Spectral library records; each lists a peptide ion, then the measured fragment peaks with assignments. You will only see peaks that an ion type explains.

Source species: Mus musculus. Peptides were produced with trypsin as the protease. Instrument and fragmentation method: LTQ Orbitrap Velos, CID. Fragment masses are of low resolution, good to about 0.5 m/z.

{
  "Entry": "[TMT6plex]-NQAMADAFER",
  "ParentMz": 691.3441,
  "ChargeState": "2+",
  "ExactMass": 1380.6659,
  "peaks": [[860.34, 1.000, "b6"], [522.26, 0.943, "y4"], [1207.51, 0.197, "b9"], [931.41, 0.154, "b7"], [543.24, 0.106, "b3"], [674.39, 0.104, "b4"], [910.35, 0.099, "y8"], [1078.48, 0.085, "b8"], [472.26, 0.085, "b2"], [1038.46, 0.068, "y9"], [523.19, 0.066, "y4 M+1"], [861.31, 0.066, "b6 M+1"], [745.43, 0.065, "b5"], [344.29, 0.065, "b1"], [839.39, 0.064, "y7"], [843.33, 0.052, "b6-NH3"], [637.28, 0.036, "y5"], [708.37, 0.030, "y6"], [1208.42, 0.028, "b9 M+1"], [1021.45, 0.028, "y9-NH3"], [444.32, 0.026, "a2"], [505.25, 0.024, "y4-NH3"], [434.17, 0.023, "y3-NH3"], [304.12, 0.014, "y2"], [911.47, 0.012, "y8 M+1"], [675.22, 0.012, "b4 M+1"]]
}
Estimated confidence: very high, 99%

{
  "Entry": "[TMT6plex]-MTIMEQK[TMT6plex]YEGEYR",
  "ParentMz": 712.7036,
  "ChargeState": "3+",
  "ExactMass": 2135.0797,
  "peaks": [[900.02, 1.000, "b11 2+"], [806.98, 0.288, "b9 2+"], [338.21, 0.245, "y2"], [835.38, 0.164, "b5 or b10 2+"], [981.60, 0.132, "b12 2+"], [660.88, 0.113, "b7 2+"], [524.25, 0.111, "y4"], [888.38, 0.108, "y12 2+"], [651.35, 0.105, "y8 2+"], [742.59, 0.067, "b8 2+"], [781.43, 0.046, "y10 2+"], [575.41, 0.039, "b3"], [816.44, 0.029, "y6"], [462.28, 0.028, "b2"], [361.23, 0.025, "b1"], [525.28, 0.014, "y4 M+1"]]
}
Estimated confidence: very high, 99%

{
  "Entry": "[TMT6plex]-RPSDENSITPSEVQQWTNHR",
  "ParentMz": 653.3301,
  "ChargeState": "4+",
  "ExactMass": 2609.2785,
  "peaks": [[772.04, 1.000, "b12 2+"], [615.51, 0.491, "b9 2+"], [949.62, 0.239, "b15 2+"], [841.35, 0.220, "y6"], [885.71, 0.208, "b14 2+"], [713.32, 0.202, "y5"], [821.33, 0.157, "b13 2+"], [527.26, 0.155, "y4"], [564.91, 0.154, "b8 2+"], [969.43, 0.144, "y7"], [707.46, 0.119, "b11 2+"], [842.37, 0.118, "y6 M+1"], [714.25, 0.118, "y5 M+1"], [343.24, 0.096, "b4 2+"], [698.49, 0.088, "b11-H2O 2+"], [691.55, 0.067, "y11 2+"], [970.45, 0.059, "y7 M+1"], [426.33, 0.059, "y3"], [798.51, 0.052, "y13 2+"], [528.38, 0.042, "y4 M+1"], [963.39, 0.035, "y16 2+"]]
}
Estimated confidence: very high, 99%